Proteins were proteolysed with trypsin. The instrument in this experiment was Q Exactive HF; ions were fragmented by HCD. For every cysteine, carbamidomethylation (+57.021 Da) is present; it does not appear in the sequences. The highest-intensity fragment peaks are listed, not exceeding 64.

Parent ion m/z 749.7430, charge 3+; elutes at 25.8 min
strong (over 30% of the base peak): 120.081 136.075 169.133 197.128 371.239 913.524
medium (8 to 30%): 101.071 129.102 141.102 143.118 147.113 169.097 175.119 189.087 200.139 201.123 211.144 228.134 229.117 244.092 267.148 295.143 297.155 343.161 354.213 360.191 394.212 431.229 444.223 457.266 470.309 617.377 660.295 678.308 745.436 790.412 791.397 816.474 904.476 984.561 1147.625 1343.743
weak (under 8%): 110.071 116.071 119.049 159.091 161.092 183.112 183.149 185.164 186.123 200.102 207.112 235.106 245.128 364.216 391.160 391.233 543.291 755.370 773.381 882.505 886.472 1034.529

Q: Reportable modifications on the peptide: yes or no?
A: No.

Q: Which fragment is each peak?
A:
y1+ +R	175.119
y3+ +PV	371.239
y3++	186.123
y4+ +V	470.309
y5+ +F	617.377
y6+ +Q	745.436
y7+ +A	816.474
y8+ +P	913.524
y8++	457.266
y9+ +A	984.561
y10+ +Y	1147.625
y12+ +PV	1343.743
b2+ +ST	189.087
b6+	678.308
b7+ +I	791.397
b8+ +L	904.476
y3-NH3+	354.213
b6-H2O+	660.295
b7-H2O+	773.381
b8-H2O+	886.472
a2+	161.092
int. AP-CO	141.102
int. AP	169.097
int. PV-CO	169.133
int. LP-CO	183.149
int. PV	197.128
int. AQ	200.102
int. QV-CO	200.139
int. YA-CO	207.112
int. LP	211.144
int. QV	228.134
int. YA	235.106
int. DQ	244.092
int. PAQ	297.155
int. DQV	343.161
int. PVY	360.191
int. FDQ	391.160
int. PVYA	431.229
int. PAQF	444.223
int. PAQFV	543.291
Q immonium	101.071
F immonium	120.081
Y immonium	136.075

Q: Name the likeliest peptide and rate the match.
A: STFDQVILPVYAPAQFVPVR
Posterior probability: 99%

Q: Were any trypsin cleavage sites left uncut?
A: No site was missed.